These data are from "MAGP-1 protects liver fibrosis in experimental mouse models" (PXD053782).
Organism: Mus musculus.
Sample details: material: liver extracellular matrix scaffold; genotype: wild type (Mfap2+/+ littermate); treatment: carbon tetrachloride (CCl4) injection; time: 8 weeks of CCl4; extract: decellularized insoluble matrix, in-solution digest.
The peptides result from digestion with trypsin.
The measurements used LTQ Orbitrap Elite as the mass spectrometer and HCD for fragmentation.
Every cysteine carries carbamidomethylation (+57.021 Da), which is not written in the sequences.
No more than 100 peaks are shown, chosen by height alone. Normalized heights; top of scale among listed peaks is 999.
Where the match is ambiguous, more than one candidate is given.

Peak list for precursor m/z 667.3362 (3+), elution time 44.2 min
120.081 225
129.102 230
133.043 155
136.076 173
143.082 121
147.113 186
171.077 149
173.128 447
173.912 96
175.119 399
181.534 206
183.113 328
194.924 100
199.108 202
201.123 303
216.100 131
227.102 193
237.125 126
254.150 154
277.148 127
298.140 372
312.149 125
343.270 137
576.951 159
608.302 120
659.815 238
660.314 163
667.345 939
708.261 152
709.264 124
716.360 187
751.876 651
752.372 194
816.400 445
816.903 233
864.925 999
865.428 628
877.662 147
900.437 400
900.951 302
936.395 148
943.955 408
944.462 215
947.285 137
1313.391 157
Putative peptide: LSAPEALTEEEQEELRR (confidence 99%)
PTMs: none; Matched intensity: 62%; Backbone bonds with an ion: 8 of 16; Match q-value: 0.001; Residues the ladder does not order: T8-R16
Annotation:
  175.12 y1
  659.82 y10²⁺
  716.36 y11²⁺
  751.88 y12²⁺
  816.40 y13²⁺
  864.93 y14²⁺
  576.95 y14³⁺
  900.44 y15²⁺
  943.96 y16²⁺
  201.12 b2
  183.11 b2-H2O
  254.15 b3-H2O
  173.13 a2
  199.11 int(PE-CO)
  227.10 int(PE)
  298.14 int(APE)
  660.31 y10²⁺ iso1
  752.37 y12²⁺ iso1
  816.90 y13²⁺ iso1
  865.43 y14²⁺ iso1
  944.46 y16²⁺ iso1